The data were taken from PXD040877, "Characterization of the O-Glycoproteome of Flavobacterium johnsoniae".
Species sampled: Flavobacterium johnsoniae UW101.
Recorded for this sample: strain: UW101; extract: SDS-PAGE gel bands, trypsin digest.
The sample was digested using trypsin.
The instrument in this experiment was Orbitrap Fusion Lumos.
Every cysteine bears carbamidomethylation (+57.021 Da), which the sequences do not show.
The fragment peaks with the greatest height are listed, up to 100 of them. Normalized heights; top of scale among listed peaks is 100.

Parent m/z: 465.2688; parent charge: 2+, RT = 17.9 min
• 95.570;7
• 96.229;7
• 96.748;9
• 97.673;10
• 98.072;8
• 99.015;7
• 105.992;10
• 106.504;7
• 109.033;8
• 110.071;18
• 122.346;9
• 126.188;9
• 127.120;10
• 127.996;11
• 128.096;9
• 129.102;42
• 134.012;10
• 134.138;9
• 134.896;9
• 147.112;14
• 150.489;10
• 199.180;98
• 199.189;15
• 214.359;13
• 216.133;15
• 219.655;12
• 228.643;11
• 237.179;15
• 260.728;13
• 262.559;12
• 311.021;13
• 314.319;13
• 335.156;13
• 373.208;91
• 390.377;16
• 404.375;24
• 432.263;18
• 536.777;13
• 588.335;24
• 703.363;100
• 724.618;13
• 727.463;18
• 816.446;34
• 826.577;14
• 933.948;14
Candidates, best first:
- LLDSKPEK, 98%
Calculated mass: 928.5229 Da
Precursor mass error: +0.1 ppm
Matched intensity: 49%
Cleavages seen: 5 of 7
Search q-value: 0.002
Protein: Aminotransferase, class I and II (Fjoh_2167, A5FHW8)
Interpreted peaks: [(129.102, "y1-H2O"), (147.112, "y1"), (199.180, "a2"), (216.133, "internal SK"), (373.208, "y3"), (588.335, "y5"), (703.363, "y6"), (816.446, "y7")]